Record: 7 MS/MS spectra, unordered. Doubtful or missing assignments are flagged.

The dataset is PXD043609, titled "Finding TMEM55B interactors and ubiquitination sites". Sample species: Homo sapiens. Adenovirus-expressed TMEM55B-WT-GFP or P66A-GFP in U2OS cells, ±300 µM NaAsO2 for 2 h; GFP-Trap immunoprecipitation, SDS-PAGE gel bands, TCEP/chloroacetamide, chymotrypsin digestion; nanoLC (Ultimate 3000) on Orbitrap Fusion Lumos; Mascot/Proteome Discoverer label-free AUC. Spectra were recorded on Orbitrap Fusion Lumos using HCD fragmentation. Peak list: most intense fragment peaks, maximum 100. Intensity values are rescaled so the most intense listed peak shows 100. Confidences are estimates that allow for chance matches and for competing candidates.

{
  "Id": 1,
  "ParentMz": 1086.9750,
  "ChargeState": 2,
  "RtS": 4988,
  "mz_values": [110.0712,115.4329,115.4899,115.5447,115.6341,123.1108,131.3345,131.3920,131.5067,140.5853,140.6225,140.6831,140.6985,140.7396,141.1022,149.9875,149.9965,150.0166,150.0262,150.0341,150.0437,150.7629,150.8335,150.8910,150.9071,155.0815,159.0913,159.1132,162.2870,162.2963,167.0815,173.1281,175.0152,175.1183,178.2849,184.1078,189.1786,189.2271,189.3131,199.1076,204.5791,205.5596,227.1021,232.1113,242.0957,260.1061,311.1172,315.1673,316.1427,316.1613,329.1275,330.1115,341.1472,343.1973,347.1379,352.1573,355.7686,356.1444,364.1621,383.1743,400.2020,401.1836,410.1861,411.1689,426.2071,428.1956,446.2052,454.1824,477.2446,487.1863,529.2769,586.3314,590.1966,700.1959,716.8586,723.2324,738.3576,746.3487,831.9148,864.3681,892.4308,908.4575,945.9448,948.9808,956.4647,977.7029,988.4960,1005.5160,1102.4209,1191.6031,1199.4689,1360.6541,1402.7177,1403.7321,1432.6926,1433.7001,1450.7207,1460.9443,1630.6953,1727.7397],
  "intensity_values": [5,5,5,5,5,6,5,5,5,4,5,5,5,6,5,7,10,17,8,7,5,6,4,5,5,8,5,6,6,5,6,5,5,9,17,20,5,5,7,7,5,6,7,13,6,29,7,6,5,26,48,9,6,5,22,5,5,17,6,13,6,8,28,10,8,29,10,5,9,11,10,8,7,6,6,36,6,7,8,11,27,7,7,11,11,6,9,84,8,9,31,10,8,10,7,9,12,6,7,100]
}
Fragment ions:
mz,ion
723.23,y6
1102.42,y9 +HEI
1199.47,y10 +P
1630.70,y14
1727.74,y15 +P
864.37,y15++
260.11,b2 +QM
347.14,b3 +S
446.21,b4 +V
1450.72,b13
242.10,b2-H2O
329.13,b3-H2O
330.11,b3-NH3
428.20,b4-H2O
956.46,b9-H2O
1432.69,b13-H2O
1433.70,b13-NH3
716.86,b13-H2O++
232.11,a2
356.14,int(PEE)
364.16,int(PHE)
477.24,int(PHEI)
487.19,int(PEEM)
529.28,int(PGIFN)
590.20,int(PEEMC)
110.07,imm. H
Ranked matches:
1. QMSVPGIFNPHEIPEEMCD (prob. 90%)
Precursor error: +1.3 ppm
Intensity explained: 42%
Protein match: Exportin-1 (XPO1, O14980)
Measured neutral mass: 2171.935 Da
Order not shown by the fragments: Q1-M2, G6-N9, H11-I13, P14-D19

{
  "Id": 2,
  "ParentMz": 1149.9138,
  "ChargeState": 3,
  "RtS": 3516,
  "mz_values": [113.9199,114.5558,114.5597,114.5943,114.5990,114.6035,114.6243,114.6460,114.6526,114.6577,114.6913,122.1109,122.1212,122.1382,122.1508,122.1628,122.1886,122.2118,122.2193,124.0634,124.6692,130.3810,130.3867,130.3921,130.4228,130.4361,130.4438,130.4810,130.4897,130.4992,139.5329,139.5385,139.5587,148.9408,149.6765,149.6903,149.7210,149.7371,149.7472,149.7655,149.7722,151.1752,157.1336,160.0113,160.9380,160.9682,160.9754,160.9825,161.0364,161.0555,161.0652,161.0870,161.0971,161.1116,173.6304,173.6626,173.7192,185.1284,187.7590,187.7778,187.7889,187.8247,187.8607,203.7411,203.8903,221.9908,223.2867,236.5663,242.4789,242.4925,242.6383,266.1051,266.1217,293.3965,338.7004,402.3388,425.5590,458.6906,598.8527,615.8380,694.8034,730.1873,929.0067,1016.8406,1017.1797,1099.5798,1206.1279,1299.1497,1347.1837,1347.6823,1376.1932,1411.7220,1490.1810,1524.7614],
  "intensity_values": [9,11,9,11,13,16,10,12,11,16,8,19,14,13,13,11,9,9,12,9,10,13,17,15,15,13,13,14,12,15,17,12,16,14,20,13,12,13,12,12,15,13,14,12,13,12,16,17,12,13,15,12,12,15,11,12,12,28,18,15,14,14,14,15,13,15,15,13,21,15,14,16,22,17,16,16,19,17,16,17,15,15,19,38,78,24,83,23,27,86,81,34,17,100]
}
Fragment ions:
mz,ion
615.84,y13++
1206.13,y24++
1299.15,y26++ +GE
1347.68,y27++ +P
1376.19,y28++ +G
1411.72,y29++ +A
1524.76,y31++ +PE
185.13,b2 +AL
157.13,a2
Ranked matches:
1. ALSQPEAGPGEPDQ(+0.98)LTASLQPEPPAPARPSAGGPR (prob. 25%)
2. ALSQPEAGPGEPDQLTASLQ(+0.98)PEPPAPARPSAGGPR (prob. 20%)
3. another sequence or form (prob. 55%)
Positional isomers that this scan does not fully resolve.
Measured neutral mass: 3446.720 Da

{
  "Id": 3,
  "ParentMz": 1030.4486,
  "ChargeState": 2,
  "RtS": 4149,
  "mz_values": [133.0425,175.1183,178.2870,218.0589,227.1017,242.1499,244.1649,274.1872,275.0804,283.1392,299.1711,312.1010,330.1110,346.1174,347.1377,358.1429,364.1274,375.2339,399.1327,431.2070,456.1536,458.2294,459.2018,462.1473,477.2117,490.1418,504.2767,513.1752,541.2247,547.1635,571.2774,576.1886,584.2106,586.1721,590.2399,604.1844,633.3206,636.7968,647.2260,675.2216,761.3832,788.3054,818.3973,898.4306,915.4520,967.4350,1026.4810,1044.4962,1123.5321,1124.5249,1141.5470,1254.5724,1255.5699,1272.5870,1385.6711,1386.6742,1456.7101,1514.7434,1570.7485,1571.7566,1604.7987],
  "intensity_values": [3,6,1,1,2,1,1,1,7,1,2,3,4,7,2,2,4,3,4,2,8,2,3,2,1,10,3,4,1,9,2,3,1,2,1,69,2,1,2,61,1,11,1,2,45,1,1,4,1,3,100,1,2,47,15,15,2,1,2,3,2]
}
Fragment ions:
mz,ion
175.12,y1 +R
274.19,y2 +V
375.23,y3 +T
504.28,y4 +E
633.32,y5 +E
761.38,y6 +Q
818.40,y7 +G
915.45,y8 +P
1044.50,y9 +E
1141.55,y10 +P
571.28,y10++
1272.59,y11 +M
636.80,y11++
1385.67,y12 +I
1456.71,y13 +A
1570.75,y15 +GG
330.11,b3 +C(+39.99)SV
490.14,b4 +C(+57.02)
547.16,b5 +G
604.18,b6 +G
675.22,b7 +A
788.31,b8 +I
898.43,y8-NH3
1026.48,y9-H2O
1123.53,y10-H2O
1124.52,y10-NH3
1254.57,y11-H2O
1255.57,y11-NH3
312.10,b3-H2O
586.17,b6-H2O
462.15,a4
576.19,a6
647.23,a7
218.06,int(C(+57.02)G)
227.10,int(PE)
242.15,int(GAI)
275.08,int(C(+57.02)GG)
283.14,int(PGQ)
299.17,int(GGAI)
346.12,int(C(+57.02)GGA)
347.14,int(SVC(+57.02))
358.14,int(MPE)
541.22,int(PGQEE)
133.04,imm. C(cam)
1386.67,y12 isotope
1571.76,y15 isotope
Ranked matches:
1. C(+39.99)SVC(+57.02)GGAIMPEPGQEETVR (prob. 70%)
2. another sequence or form (prob. 30%)
Measured neutral mass: 2058.883 Da

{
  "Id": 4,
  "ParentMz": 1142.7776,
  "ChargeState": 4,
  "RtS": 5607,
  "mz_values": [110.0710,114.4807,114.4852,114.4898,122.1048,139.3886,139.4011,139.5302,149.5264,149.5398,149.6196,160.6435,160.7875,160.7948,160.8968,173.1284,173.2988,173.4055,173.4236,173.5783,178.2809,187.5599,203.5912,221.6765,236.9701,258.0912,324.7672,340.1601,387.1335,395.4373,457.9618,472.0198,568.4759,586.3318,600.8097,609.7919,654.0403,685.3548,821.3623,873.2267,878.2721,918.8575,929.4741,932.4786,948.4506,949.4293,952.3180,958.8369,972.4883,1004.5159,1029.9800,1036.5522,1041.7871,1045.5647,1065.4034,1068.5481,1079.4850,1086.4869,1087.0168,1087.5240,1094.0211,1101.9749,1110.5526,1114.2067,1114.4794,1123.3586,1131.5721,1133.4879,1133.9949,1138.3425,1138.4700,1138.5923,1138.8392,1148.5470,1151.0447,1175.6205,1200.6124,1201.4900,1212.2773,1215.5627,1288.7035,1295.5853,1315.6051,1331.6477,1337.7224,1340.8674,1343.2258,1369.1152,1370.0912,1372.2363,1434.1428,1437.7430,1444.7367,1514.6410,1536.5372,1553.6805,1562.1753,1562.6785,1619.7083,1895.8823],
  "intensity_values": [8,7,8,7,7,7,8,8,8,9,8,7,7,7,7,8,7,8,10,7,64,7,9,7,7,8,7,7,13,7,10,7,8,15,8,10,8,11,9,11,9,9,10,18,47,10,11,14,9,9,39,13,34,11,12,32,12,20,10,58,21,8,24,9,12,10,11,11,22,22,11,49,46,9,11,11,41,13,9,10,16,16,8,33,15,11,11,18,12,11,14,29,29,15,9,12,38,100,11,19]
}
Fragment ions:
mz,ion
821.36,y7
949.43,y8 +Q
1086.49,y9 +H
1201.49,y10 +D
1895.88,y16
948.45,y16++
1029.98,y17++ +Y
1151.04,y19++ +EL
1215.56,y20++ +E
1295.59,y21++ +C(+57.02)
1369.12,y22++ +F
1562.18,y25++ +PC(+57.02)E
1041.79,y25+++
1079.49,y26+++ +L
1087.52,b11
1200.61,b12 +I
600.81,b12++
1331.65,b13 +M
1444.74,b14 +L
1133.99,b20++
1553.68,y25-NH3++
173.13,a2
387.13,int(PC(+57.02)E)
110.07,imm. H
1562.68,y25++ isotope
Ranked matches:
1. SLSDIKGAADEIMLPC(+57.02)EFC(+57.02)EELYPEELLIDHQTSC(+57.02)NPSR picked at isotope +1 (prob. 90%)
Intensity explained: 40%
Protein match: TRAF-type zinc finger domain-containing protein 1 (TRAFD1, O14545)
Measured neutral mass: 4567.081 Da (M+1 peak)
Order not shown by the fragments: S1-E11, P15-E17, E21-L22, P24-I29, T33-R39

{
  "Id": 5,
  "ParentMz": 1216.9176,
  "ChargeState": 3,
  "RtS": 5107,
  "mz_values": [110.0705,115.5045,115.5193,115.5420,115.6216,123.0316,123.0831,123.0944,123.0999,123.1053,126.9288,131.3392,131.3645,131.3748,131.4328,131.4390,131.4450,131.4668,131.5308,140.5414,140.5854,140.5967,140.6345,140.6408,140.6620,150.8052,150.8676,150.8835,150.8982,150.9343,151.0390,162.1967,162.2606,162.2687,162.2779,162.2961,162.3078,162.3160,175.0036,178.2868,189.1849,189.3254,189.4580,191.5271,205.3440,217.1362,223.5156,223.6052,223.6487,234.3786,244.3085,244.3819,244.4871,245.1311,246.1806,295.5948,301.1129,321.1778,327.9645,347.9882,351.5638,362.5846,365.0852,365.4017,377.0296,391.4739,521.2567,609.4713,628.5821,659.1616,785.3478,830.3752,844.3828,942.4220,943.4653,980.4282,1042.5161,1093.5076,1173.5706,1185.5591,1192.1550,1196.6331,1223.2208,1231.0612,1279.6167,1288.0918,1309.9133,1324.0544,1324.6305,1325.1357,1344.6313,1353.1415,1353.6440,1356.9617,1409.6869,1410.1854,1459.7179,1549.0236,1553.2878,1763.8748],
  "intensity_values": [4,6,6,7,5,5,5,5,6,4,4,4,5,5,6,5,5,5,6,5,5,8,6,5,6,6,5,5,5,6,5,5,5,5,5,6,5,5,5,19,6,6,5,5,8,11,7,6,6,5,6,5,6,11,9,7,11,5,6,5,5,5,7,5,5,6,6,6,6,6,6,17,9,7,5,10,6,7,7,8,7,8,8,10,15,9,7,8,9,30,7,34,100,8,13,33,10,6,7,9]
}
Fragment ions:
mz,ion
246.18,y2 +VK
980.43,y8
1093.51,y9 +L
1279.62,y11 +SV
1763.87,y16
1324.63,y25++
1353.14,y26++ +G
1409.69,y27++ +I
245.13,b2 +ML
830.38,b8
943.47,b9 +I
1344.63,y26-NH3++
217.14,a2
1325.14,y25++ isotope
1353.64,y26++ isotope
1410.19,y27++ isotope
Ranked matches:
1. MLGEDGQVIGPSQESAGEVGALDKSVLEEMETDVK picked at isotope +1 (prob. 85%)
2. another sequence or form (prob. 15%)
Intensity explained: 38%
Protein match: Cullin-7 (CUL7, Q14999)
Measured neutral mass: 3647.731 Da (M+1 peak)
Order not shown by the fragments: M1-L2, G3-V8, P11-V19, G20-K24, S25-V26, E28-D33, V34-K35

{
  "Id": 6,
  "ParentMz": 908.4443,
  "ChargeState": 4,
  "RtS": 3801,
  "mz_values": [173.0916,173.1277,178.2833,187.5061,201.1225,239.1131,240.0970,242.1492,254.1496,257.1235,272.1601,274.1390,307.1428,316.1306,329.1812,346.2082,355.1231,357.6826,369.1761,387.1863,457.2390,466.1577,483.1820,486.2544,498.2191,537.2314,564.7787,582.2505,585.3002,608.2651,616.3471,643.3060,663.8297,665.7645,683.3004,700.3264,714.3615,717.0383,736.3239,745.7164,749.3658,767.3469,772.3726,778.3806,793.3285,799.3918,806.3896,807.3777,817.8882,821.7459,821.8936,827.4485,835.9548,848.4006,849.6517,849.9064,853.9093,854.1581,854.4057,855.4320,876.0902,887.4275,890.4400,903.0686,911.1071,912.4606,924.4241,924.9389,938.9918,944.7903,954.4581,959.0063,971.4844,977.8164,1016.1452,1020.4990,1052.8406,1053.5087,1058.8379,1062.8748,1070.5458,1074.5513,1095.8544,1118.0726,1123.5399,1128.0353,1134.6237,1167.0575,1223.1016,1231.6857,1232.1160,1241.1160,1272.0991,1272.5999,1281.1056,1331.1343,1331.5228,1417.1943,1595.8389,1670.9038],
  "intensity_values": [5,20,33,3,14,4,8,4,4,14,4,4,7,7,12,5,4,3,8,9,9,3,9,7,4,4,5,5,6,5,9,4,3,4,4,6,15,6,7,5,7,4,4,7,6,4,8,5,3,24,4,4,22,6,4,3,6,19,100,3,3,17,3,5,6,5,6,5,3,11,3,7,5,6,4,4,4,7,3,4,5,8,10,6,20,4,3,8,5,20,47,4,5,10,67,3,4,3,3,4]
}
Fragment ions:
mz,ion
307.14,y2 +C(+57.02)K
714.36,y7
357.68,y7++
827.45,y8 +L
1134.62,y11 +PPL
1231.69,y12 +P
616.35,y12++
1670.90,y16
835.95,y16++
1123.54,y21++
749.37,y21+++
1167.06,y22++ +S
778.38,y22+++
1281.11,y24++ +PM
854.41,y24+++
887.43,y25+++ +V
911.11,y26+++ +A
944.79,y27+++ +T
977.82,y28+++ +V
1016.15,y29+++ +D
1058.84,y30+++ +Q
201.12,b2 +SL
329.18,b3 +Q
457.24,b4 +Q
585.30,b5 +Q
700.33,b6 +D
799.39,b7 +V
971.48,b9 +TA
1070.55,b10 +V
938.99,y18-H3PO4++
1074.55,y21-H3PO4++
1118.07,y22-H3PO4++
1232.12,y24-H3PO4++
1272.10,y24-H2O++
1272.60,y24-NH3++
683.30,b6-NH3
954.46,b9-NH3
1053.51,b10-NH3
173.13,a2
173.09,int(TA)
242.15,int(LQ)
254.15,int(GPV)
257.12,int(QQ)
272.16,int(VTA)
316.13,int(PMS)
387.19,int(DVTA)
Ranked matches:
1. SLQQQDVTAVPMSPSSHS(+79.97)PEGRPPPLLPGGPVC(+57.02)K (prob. 80%)
2. SLQQQDVTAVPMSPSS(+79.97)HSPEGRPPPLLPGGPVC(+57.02)K (prob. 10%)
3. SLQQQDVTAVPMSPS(+79.97)SHSPEGRPPPLLPGGPVC(+57.02)K (prob. 5%)
Positional isomers that this scan does not fully resolve.
Protein match: Polyamine deacetylase HDAC10 (HDAC10, Q969S8)
Measured neutral mass: 3629.748 Da

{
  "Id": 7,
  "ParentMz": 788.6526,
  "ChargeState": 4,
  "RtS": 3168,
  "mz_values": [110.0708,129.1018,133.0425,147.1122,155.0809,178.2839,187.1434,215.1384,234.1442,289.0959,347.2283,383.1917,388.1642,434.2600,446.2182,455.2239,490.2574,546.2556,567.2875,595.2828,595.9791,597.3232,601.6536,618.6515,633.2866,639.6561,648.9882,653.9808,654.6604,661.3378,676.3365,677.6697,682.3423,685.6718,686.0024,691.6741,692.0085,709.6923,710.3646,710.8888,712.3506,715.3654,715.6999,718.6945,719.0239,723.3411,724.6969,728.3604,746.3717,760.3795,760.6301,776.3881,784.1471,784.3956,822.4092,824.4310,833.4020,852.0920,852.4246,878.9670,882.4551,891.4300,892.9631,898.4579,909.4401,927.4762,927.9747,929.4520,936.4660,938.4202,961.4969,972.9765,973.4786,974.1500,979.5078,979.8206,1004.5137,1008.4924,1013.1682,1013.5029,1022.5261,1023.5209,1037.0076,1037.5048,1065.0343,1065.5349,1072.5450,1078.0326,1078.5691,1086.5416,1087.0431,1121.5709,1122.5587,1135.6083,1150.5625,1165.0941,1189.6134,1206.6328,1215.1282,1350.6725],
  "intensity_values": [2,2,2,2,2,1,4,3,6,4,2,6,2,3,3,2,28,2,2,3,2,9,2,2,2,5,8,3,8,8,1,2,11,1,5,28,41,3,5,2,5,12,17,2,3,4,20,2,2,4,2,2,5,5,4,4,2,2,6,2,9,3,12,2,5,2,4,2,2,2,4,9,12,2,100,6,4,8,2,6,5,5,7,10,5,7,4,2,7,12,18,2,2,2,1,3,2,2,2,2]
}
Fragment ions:
mz,ion
147.11,y1 +K
234.14,y2 +S
347.23,y3 +L
434.26,y4 +S
597.32,y5 +Y
712.35,y6 +D
882.46,y8 +GI
979.51,y9 +P
490.26,y9++
1078.57,y10 +V
1008.49,y18++
1065.03,y19++ +I
710.36,y19+++
1121.57,y20++ +I
1165.09,y21++ +S
898.46,y24+++ +HQV
936.47,y25+++ +N
1013.17,y27+++ +TE
215.14,b2 +IT
595.28,b5 +ENH
723.34,b6 +Q
822.41,b7 +V
909.44,b8 +S
455.22,b8++
1022.53,b9 +I
1135.61,b10 +I
824.43,b15++
892.96,b16++ +H
972.98,b17++ +C(+57.02)
648.99,b17+++
1037.01,b18++ +Q
691.67,b18+++
1086.54,b19++ +V
724.70,b19+++
852.09,b23+++
129.10,y1-H2O
961.50,y9-H2O
891.43,b8-H2O
446.22,b8-H2O++
1004.51,b9-H2O
1189.61,b11-NH3
1078.03,b19-NH3++
187.14,a2
567.29,a5
784.15,parent-NH3++++
155.08,int(PG)
289.10,int(C(+57.02)Q)
383.19,int(PGID)
388.16,int(C(+57.02)QV)
546.26,int(PGIDY)
633.29,int(PGIDYS)
110.07,imm. H
133.04,imm. C(cam)
692.01,b18+++ isotope
784.40,parent-NH3++++ isotope
852.42,b23+++ isotope
973.48,b17++ isotope
1013.50,y27+++ isotope
1023.52,b9 isotope
1037.50,b18++ isotope
1065.53,y19++ isotope
1087.04,b19++ isotope
Ranked matches:
1. ITENHQVSIIAGRPMHC(+57.02)QVPGIDYSLSK picked at isotope +1 (prob. 99%)
Intensity explained: 78%
Protein match: Teneurin-2 (TENM2, Q9NT68)
Measured neutral mass: 3150.581 Da (M+1 peak)
Order not shown by the fragments: A11-M15, G21-I22